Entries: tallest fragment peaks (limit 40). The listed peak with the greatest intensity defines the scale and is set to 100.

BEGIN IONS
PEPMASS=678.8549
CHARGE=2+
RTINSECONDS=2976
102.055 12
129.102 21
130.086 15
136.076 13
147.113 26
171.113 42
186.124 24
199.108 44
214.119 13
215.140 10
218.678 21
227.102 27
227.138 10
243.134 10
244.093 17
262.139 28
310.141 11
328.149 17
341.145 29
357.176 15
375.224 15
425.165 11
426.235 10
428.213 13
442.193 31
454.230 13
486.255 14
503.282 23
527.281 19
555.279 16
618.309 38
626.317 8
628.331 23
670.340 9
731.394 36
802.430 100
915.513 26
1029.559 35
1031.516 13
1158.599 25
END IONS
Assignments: 147.113 y1 +K, 262.139 y2 +D, 375.224 y3 +L, 503.282 y4 +Q, 618.309 y5 +D, 731.394 y6 +I, 802.430 y7 +A, 915.513 y8 +I, 1029.559 y9 +N, 1158.599 y10 +E, 628.331 y11(2+) +P, 199.108 b2 +TP, 328.149 b3 +E, 442.193 b4 +N, 555.279 b5 +I, 626.317 b6 +A, 129.102 y1-18, 130.086 y1-17, 486.255 y4-17, 310.141 b3-18, 425.165 b4-17, 171.113 a2, 527.281 a5, 670.340 precursor-17(2+), 227.102 internal-PE, 244.093 internal-EN, 341.145 internal-PEN, 357.176 internal-ENI, 428.213 internal-ENIA, 454.230 internal-PENI, 102.055 imm E
Sequences that fit:
1. TPENIAIDQLDK: confident, 99%
Modified residues: none
Share of listed intensity explained: 86%
Bonds covered: 11 of 11
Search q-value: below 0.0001
Measured neutral mass: 1355.695 Da
Order not shown by the fragments: none

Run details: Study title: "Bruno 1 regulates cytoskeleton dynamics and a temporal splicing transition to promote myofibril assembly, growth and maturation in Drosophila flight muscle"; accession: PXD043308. Sample source (organism): Drosophila melanogaster. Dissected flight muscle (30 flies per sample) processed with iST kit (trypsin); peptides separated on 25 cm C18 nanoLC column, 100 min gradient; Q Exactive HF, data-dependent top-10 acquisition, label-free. Sample conditions: material: flight muscle. The protein sample was treated with trypsin for digestion. Fragmentation by HCD; spectra measured on Q Exactive HF.